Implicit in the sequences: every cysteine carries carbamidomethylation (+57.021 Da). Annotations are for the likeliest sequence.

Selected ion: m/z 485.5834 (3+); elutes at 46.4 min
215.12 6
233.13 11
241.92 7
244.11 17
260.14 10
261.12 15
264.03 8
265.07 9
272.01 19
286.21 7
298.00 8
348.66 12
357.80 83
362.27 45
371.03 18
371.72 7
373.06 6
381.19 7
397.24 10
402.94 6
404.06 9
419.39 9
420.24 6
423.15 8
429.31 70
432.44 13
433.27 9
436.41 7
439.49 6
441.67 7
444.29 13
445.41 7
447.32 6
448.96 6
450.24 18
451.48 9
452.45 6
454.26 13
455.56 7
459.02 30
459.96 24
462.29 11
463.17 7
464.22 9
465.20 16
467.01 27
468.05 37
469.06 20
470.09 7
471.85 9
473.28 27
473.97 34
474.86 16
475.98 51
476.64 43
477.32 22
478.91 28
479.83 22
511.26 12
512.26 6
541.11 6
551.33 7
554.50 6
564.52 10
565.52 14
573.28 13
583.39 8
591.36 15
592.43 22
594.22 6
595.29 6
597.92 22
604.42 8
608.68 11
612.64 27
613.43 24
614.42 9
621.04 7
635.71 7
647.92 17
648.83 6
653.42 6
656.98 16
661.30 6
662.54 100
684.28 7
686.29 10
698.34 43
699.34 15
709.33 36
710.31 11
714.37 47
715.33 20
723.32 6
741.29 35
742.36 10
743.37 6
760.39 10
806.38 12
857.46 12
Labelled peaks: 261.12 is y2, 272.01 is b3, 357.80 is y6^2, 362.27 is b8-H2O^2, 475.98 is b10^2, 511.26 is b6, 592.43 is y11^2, 597.92 is b12^2, 656.98 is y12^2, 662.54 is b13^2, 714.37 is y6, 715.33 is y6 13C, 741.29 is b8, 742.36 is b8 13C
Peptide matches:
1) AAEPAATEPLKDEL, almost certain, 99%
Modifications: none
Chemical formula: C63H103N15O24
Theoretical neutral mass: 1453.7300 Da
Error: -1.1 ppm
Precursor neutral mass: 1453.728 Da
Order taken from the database: P4-A6, T7-E8, P9-L10, K11-D12

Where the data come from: Digestion was done with trypsin. Fragmented by CID. Low-resolution MS/MS; allow 0.5 m/z on fragment masses.